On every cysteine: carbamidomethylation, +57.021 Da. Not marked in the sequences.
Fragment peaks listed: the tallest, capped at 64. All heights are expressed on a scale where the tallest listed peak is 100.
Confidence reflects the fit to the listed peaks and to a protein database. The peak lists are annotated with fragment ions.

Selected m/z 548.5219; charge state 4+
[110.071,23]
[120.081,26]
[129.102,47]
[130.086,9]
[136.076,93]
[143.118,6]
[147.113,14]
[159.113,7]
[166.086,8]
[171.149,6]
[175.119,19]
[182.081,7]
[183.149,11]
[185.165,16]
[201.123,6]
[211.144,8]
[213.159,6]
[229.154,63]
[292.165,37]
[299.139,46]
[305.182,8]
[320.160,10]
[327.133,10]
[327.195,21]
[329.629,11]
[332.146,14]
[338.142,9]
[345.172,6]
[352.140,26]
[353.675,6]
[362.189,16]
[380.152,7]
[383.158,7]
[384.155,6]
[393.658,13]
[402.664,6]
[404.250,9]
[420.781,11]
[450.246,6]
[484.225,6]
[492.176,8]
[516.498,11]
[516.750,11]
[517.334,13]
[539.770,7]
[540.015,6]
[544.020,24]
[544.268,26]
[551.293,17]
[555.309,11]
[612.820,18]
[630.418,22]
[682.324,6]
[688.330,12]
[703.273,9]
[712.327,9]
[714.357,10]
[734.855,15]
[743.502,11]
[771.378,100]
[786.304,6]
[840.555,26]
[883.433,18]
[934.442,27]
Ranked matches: none found
Precursor neutral mass: 2190.058 Da

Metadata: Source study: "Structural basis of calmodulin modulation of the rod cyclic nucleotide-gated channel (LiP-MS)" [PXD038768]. Species of origin: Bos taurus. Recorded for this sample: material: rod outer segment membranes. Protein cleavage by trypsin. Instrument = Orbitrap Exploris 480; fragmentation = HCD.